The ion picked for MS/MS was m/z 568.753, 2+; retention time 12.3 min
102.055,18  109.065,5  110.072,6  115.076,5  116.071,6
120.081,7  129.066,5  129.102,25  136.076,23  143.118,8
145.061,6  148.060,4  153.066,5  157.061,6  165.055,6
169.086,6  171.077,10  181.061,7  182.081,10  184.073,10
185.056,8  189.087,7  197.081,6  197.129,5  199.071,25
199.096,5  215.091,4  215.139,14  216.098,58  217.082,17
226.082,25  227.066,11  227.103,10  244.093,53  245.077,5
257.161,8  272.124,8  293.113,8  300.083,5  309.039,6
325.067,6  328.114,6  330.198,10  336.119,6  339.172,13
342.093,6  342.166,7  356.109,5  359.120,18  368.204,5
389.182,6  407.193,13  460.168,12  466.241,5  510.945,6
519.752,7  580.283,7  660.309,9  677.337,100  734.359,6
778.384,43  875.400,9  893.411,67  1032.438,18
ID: NEDTPNRQY [very strong, 99%]
Elemental formula: C46H69N15O19
Calculated monoisotopic mass: 1135.4894 Da
Explained intensity: 65%
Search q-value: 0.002
Source protein: Secretogranin-2 (Scg2, Q03517)
Location: 576-584
Order taken from the database: N1-E2, R7-Q8
Fragment annotation: 102.06 is imm E | 136.08 is imm Y | 182.08 is y1 | 189.09 is int. DT-CO | 199.07 is int. DT-H2O | 216.10 is a2 | 217.08 is int. DT | 226.08 is b2-H2O | 227.07 is b2-NH3 | 244.09 is b2 | 245.08 is int. ED | 293.11 is y2-NH3 | 339.17 is y5 2+ | 342.09 is b3-NH3 | 359.12 is b3 | 368.20 is int. PNR | 460.17 is b4 | 466.24 is y3 | 580.28 is y4 | 660.31 is y5-NH3 | 677.34 is y5 | 778.38 is y6 | 875.40 is y7-H2O | 893.41 is y7

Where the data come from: organism=Mus musculus. Sample details: material: brain; strain: C57BL/KS; genotype: Lepr db/+; health: lean control; time: age 15 weeks. No protease step here; the peptides were measured undigested. Fragmentation | HCD.